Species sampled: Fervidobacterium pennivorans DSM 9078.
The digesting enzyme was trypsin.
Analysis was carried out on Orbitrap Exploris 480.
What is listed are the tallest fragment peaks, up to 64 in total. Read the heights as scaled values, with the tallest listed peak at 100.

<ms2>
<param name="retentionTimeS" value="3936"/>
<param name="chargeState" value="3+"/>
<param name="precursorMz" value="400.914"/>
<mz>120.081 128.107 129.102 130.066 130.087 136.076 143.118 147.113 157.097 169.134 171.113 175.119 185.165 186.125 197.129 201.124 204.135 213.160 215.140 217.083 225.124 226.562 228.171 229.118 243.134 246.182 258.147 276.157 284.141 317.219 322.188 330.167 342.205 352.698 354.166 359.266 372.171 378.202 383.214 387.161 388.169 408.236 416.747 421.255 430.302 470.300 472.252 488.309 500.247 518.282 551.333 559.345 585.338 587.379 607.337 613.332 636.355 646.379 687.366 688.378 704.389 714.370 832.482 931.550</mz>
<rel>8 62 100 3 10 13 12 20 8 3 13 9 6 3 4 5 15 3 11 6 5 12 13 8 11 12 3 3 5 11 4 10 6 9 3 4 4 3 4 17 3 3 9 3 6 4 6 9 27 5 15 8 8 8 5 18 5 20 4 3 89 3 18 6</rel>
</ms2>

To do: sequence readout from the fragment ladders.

A neutral mass of 1199.720 Da follows from the precursor at m/z 400.914 with charge 3+.

y series read C-terminus first; origin at water plus a proton (19.018):
y1 175.119: +156.101 = R
y2 322.188: +147.069 = F
y3 421.255: +99.067 = V
y4 607.337: +186.082 = W
y5 704.389: +97.052 = P
y6 832.482: +128.093 = K
y7 931.550: +99.068 = V
Remainder from the last y ion to MH+: 269.18 = tentatively L/I + R, order unknown

So far the sequence reads (269.18 Da)VKPWVFR, with masses in place of the unread parts.

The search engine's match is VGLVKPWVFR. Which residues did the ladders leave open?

269.18: VGL, 269.174 by calculation
Peptide mass: 1199.718 Da (calculated).

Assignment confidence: 0.99
Peak assignments: {"120.081": "immonium F", "129.102": "a2", "157.097": "b2", "175.119": "y1", "322.188": "y2", "352.698": "y5^2", "408.236": "y6-NH3^2", "416.747": "y6^2", "421.255": "y3", "551.333": "y9^2", "607.337": "y4", "687.366": "y5-NH3", "704.389": "y5", "832.482": "y6", "931.550": "y7"}